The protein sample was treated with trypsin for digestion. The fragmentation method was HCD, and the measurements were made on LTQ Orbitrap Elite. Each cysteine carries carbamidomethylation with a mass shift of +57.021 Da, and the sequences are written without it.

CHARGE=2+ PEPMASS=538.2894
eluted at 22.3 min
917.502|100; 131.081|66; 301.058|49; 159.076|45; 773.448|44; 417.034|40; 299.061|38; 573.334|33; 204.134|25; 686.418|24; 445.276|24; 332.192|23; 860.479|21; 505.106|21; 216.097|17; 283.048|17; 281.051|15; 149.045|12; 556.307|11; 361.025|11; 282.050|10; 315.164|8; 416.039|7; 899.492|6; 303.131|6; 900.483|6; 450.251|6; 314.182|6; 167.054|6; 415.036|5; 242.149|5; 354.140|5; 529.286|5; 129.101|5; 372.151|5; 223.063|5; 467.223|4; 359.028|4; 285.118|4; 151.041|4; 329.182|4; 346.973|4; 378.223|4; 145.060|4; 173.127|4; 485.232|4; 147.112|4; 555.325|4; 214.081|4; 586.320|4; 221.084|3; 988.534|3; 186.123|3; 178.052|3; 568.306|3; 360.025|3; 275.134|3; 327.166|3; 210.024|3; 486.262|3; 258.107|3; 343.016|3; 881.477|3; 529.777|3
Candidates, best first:
#1 SAGSSIQIQGK, probability 0.99
Molecular formula: C44H78N14O17; Calculated mass: 1074.5669 Da; Bond coverage: 10 of 10; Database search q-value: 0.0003; Neutral mass: 1074.564 Da
Peak assignments:
129.101,y1-H2O
131.081,a2
145.060,internal GS
147.112,y1
159.076,b2
186.123,y2-H2O
204.134,y2
216.097,b3
242.149,internal IQ
275.134,a4
285.118,b4-H2O
303.131,b4
314.182,y3-H2O
315.164,y3-NH3
329.182,internal SIQ
332.192,y3
372.151,b5-H2O
378.223,y7-H2O++
445.276,y4
450.251,y9-H2O++
485.232,b6-H2O
486.262,y10-NH3++
529.286,precursor-H2O++
529.777,precursor-NH3++
556.307,y5-NH3
573.334,y5
686.418,y6
773.448,y7
860.479,y8
899.492,y9-H2O
900.483,y9-NH3
917.502,y9
988.534,y10